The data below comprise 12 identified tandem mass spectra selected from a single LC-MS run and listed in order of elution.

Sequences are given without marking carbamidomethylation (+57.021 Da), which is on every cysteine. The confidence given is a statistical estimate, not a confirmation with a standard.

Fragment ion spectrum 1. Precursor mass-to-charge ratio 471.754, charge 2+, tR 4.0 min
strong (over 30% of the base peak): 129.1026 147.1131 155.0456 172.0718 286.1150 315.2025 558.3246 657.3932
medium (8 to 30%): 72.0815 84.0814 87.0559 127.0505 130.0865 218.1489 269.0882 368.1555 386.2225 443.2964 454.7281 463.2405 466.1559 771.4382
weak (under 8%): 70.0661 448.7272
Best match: GNNVDKPAK (confidence 99%)
Marked peaks:
147.1131 y1
218.1489 y2
315.2025 y3
443.2964 y4
558.3246 y5
657.3932 y6
771.4382 y7
386.2225 y7++
172.0718 b2
286.1150 b3
129.1026 y1-H2O
130.0865 y1-NH3
155.0456 b2-NH3
269.0882 b3-NH3
368.1555 b4-NH3
463.2405 precursor-NH3++
70.0661 Imm-P
72.0815 Imm-V
84.0814 Imm-K-NH3
87.0559 Imm-N

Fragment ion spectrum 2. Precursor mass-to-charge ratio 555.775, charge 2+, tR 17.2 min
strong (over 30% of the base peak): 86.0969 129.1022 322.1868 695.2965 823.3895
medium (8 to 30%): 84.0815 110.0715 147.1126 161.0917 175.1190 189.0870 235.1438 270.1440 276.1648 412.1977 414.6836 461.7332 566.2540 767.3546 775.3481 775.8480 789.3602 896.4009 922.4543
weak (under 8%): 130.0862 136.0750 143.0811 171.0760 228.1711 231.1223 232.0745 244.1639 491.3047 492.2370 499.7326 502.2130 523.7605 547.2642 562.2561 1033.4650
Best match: STVKEEDFR (confidence 99%)
Marked peaks:
175.1190 y1
322.1868 y2
566.2540 y4
695.2965 y5
823.3895 y6
412.1977 y6++
922.4543 y7
461.7332 y7++
189.0870 b2
789.3602 b7
171.0760 b2-H2O
270.1440 b3-H2O
161.0917 a2
547.2642 precursor-NH3++
228.1711 int(VK)
502.2130 int(KEED)
84.0815 Imm-K-NH3

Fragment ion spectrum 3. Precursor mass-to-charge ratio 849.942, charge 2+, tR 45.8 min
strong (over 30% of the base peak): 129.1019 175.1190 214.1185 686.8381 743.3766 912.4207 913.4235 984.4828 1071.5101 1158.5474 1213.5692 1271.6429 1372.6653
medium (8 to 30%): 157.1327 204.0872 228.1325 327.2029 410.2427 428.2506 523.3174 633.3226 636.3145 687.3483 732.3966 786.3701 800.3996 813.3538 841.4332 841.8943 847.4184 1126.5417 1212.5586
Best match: VNITLSSHDVNGLSSR (confidence 99%)
Marked peaks:
175.1190 y1
633.3226 y6
732.3966 y7
847.4184 y8
984.4828 y9
1071.5101 y10
1158.5474 y11
1271.6429 y12
636.3145 y12++
1372.6653 y13
686.8381 y13++
743.3766 y14++
800.3996 y15++
214.1185 b2
327.2029 b3
428.2506 b4
410.2427 b4-H2O
523.3174 b5-H2O
841.4332 precursor-NH3++
228.1325 int(NI)

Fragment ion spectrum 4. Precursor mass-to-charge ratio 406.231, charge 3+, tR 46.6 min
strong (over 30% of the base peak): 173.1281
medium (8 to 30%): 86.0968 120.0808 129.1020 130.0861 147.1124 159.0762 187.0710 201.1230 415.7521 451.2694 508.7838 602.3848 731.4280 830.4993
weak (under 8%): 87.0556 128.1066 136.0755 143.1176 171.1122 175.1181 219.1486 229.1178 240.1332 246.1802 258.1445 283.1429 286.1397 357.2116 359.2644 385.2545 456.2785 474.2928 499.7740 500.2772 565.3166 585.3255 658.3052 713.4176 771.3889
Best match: SLDAVEKDLVK (confidence 99%)
Marked peaks:
147.1124 y1
246.1802 y2
359.2644 y3
474.2928 y4
602.3848 y5
731.4280 y6
830.4993 y7
415.7521 y7++
451.2694 y8++
508.7838 y9++
201.1230 b2
129.1020 y1-H2O
130.0861 y1-NH3
456.2785 y4-H2O
713.4176 y6-H2O
357.2116 y6-H2O++
499.7740 y9-H2O++
173.1281 a2
143.1176 int(AV-CO)
159.0762 int(DA-CO)
171.1122 int(AV)
187.0710 int(DA)
229.1178 int(LD)
240.1332 int(EK-H2O)
258.1445 int(EK)
286.1397 int(DAV)
86.0968 Imm-L/I

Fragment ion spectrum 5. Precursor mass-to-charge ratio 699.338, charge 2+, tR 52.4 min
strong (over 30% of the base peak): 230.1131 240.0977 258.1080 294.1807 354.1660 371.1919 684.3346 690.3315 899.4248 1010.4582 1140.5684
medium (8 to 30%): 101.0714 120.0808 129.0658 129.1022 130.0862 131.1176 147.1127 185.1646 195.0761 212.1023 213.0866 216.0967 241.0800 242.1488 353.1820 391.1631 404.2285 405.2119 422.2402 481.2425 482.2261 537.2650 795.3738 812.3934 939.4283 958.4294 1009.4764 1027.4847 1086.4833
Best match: QELQSQFDQFK (confidence 99%)
Marked peaks:
147.1127 y1
294.1807 y2
422.2402 y3
537.2650 y4
684.3346 y5
812.3934 y6
899.4248 y7
1027.4847 y8
1140.5684 y9
258.1080 b2
371.1919 b3
129.1022 y1-H2O
130.0862 y1-NH3
404.2285 y3-H2O
405.2119 y3-NH3
795.3738 y6-NH3
1009.4764 y8-H2O
1010.4582 y8-NH3
240.0977 b2-H2O
241.0800 b2-NH3
353.1820 b3-H2O
354.1660 b3-NH3
481.2425 b4-H2O
482.2261 b4-NH3
958.4294 b8-H2O
1086.4833 b9-H2O
101.0714 a1
230.1131 a2
690.3315 precursor-H2O++
216.0967 int(QS)
242.1488 int(LQ)
391.1631 int(QFD)
120.0808 Imm-F

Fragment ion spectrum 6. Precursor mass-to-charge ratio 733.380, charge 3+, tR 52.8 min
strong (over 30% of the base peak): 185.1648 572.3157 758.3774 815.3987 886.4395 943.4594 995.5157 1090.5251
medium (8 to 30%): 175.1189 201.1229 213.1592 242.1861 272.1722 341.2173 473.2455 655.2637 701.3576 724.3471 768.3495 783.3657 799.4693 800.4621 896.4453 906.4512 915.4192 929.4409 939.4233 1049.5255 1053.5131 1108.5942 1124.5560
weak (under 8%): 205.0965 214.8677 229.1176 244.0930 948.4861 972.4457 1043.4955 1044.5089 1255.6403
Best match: VLKPPGGGSSDIFGAGGEVNSPR (confidence 99%)
Marked peaks:
175.1189 y1
272.1722 y2
473.2455 y4
572.3157 y5
701.3576 y6
758.3774 y7
815.3987 y8
886.4395 y9
943.4594 y10
1090.5251 y11
929.4409 y20++
213.1592 b2
995.5157 b11
1108.5942 b12
185.1648 a2
201.1229 int(DI-CO)
205.0965 int(FG)
229.1176 int(DI)
242.1861 int(LK)
244.0930 int(GGE)

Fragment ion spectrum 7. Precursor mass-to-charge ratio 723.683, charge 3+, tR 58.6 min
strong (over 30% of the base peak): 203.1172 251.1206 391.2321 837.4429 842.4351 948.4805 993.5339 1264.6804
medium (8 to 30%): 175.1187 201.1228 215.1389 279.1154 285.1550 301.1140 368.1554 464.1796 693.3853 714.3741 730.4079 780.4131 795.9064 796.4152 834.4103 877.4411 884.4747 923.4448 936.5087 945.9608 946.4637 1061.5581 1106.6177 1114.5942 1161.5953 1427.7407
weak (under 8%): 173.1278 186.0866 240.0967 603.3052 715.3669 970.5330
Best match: FMNGEYYGTIGVGSSSKPFK (confidence 99%)
Marked peaks:
391.2321 y3
693.3853 y6
780.4131 y7
837.4429 y8
936.5087 y9
993.5339 y10
1106.6177 y11
1264.6804 y13
1427.7407 y14
714.3741 y14++
795.9064 y15++
945.9608 y18++
279.1154 b2
251.1206 a2
215.1389 int(TI)
301.1140 int(NGE)
796.4152 y15++ iso1
Likely also present: ISSVLAM[+15.9949]GGNLIEK (2+), giving b2 201.1228, y7 730.4079, y8 877.4411, b10 946.4637, y9 948.4805, y10 1061.5581

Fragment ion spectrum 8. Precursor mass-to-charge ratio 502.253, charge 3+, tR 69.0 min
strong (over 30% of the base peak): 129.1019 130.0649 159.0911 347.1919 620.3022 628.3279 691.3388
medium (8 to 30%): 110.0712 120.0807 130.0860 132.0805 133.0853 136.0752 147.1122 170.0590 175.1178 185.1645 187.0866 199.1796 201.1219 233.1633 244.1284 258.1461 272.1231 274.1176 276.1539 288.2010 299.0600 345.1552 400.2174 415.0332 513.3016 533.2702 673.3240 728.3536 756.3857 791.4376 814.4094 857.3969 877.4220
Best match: KDGVIDWASWAEK (confidence 99%)
Marked peaks:
147.1122 y1
276.1539 y2
347.1919 y3
533.2702 y4
620.3022 y5
691.3388 y6
877.4220 y7
244.1284 b2
400.2174 b4
513.3016 b5
628.3279 b6
814.4094 b7
129.1019 y1-H2O
130.0860 y1-NH3
258.1461 y2-H2O
673.3240 y6-H2O
272.1231 int(DGV)
274.1176 int(SW)
345.1552 int(WAS)
159.0911 Imm-W

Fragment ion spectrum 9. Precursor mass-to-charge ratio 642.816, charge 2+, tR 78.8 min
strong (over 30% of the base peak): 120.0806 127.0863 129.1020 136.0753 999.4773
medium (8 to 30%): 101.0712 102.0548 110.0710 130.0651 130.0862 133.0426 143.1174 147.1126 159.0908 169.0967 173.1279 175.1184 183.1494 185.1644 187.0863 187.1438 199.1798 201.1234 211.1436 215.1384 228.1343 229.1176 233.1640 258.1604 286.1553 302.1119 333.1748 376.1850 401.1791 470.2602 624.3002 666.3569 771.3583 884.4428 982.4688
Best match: VWDLFYQADK (confidence 99%)
Marked peaks:
147.1126 y1
333.1748 y3
624.3002 y5
771.3583 y6
884.4428 y7
999.4773 y8
286.1553 b2
401.1791 b3
129.1020 y1-H2O
130.0862 y1-NH3
982.4688 y8-NH3
258.1604 a2
201.1234 int(DL-CO)
229.1176 int(DL)
302.1119 int(WD)
376.1850 int(DLF)
101.0712 Imm-Q
120.0806 Imm-F
136.0753 Imm-Y
159.0908 Imm-W

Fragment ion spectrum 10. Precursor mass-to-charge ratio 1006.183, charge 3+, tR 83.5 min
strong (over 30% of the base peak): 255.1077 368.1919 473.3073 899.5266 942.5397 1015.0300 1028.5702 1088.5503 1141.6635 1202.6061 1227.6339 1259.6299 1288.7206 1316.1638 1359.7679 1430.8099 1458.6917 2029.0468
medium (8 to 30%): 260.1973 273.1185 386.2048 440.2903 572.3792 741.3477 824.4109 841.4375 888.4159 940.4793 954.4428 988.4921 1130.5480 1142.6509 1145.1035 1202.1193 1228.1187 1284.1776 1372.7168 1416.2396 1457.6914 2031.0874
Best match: NASLLDNLM[+15.9949]PEDEKAAFLENNVVNVLK (confidence 99%)
Marked peaks:
260.1973 y2
473.3073 y4
572.3792 y5
899.5266 y8
1028.5702 y9
1141.6635 y10
1288.7206 y11
1359.7679 y12
1430.8099 y13
2029.0468 y18
1015.0300 y18++
1088.5503 y19++
1145.1035 y20++
1202.1193 y21++
1259.6299 y22++
1316.1638 y23++
1372.7168 y24++
1416.2396 y25++
273.1185 b3
386.2048 b4
841.4375 b8
988.4921 b9
1227.6339 y22-CH4SO++
1284.1776 y23-CH4SO++
255.1077 b3-H2O
368.1919 b4-H2O
824.4109 b8-NH3

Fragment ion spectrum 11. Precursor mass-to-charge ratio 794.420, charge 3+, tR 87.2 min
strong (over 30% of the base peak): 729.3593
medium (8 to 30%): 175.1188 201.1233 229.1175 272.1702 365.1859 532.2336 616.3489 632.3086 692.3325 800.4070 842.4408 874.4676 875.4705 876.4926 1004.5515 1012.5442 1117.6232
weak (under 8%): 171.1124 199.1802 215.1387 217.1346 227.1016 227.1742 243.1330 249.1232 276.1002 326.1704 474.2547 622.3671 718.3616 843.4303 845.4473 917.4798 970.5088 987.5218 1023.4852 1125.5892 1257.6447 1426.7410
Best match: DDKTGLGLPEVMLGLLPGGGGTQR (confidence 90%)
Marked peaks:
175.1188 y1
632.3086 y7
729.3593 y8
365.1859 y8++
842.4408 y9
1012.5442 y11
876.4926 y18++
800.4070 b8
1125.5892 b11
1426.7410 b14
875.4705 b17++
171.1124 int(GL)
199.1802 int(LL-CO)
201.1233 int(EV-CO)
227.1016 int(PE)
227.1742 int(LL)
229.1175 int(EV)
326.1704 int(PEV)

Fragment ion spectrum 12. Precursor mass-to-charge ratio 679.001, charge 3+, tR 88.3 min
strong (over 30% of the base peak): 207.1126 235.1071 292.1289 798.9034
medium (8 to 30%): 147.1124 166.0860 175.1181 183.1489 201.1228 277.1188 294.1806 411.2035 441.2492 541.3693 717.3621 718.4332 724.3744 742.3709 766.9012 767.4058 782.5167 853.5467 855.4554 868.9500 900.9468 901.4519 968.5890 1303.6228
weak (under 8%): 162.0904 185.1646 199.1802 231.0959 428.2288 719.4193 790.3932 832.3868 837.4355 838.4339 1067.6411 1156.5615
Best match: SFGFPLDRPM[+15.9949]FPWFFK (confidence 90%)
Marked peaks:
147.1124 y1
294.1806 y2
441.2492 y3
724.3744 y5
798.9034 y12++
900.9468 y14++
235.1071 b2
292.1289 b3
766.9012 y12-CH4SO++
790.3932 y12-NH3++
868.9500 y14-CH4SO++
207.1126 a2
767.4058 y12-CH4SO++ iso1
901.4519 y14++ iso1

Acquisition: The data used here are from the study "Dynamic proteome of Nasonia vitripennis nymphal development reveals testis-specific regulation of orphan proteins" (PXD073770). The sample analysed here came from Nasonia vitripennis. The proteins had been digested by trypsin. The mass spectrometer was Q Exactive HF.